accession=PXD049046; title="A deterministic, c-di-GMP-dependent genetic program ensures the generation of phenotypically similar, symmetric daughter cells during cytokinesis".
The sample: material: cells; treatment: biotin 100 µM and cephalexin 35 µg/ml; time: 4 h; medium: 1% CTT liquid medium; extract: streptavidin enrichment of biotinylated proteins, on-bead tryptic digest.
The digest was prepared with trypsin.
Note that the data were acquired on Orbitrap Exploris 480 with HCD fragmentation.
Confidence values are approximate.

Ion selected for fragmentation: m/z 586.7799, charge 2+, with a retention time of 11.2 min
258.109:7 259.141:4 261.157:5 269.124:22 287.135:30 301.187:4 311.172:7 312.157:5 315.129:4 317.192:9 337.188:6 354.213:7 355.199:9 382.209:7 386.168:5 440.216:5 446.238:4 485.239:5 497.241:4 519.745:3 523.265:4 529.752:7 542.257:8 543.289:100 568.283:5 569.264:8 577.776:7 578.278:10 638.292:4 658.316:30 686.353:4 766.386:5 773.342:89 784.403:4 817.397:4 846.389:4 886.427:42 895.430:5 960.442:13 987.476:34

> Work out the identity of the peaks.
259.14 a3 | 269.12 b3-H2O | 287.14 b3 | 317.19 y3 | 382.21 b4-H2O | 446.24 y4 | 485.24 y9-H2O(2+) | 497.24 b5-H2O | 542.26 y10-H2O(2+) | 543.29 y5 | 577.78 p-H2O(2+) | 658.32 y6 | 773.34 y7 | 886.43 y8 | 987.48 y9

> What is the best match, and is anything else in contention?
1) ANTLDDPEAAR 0.99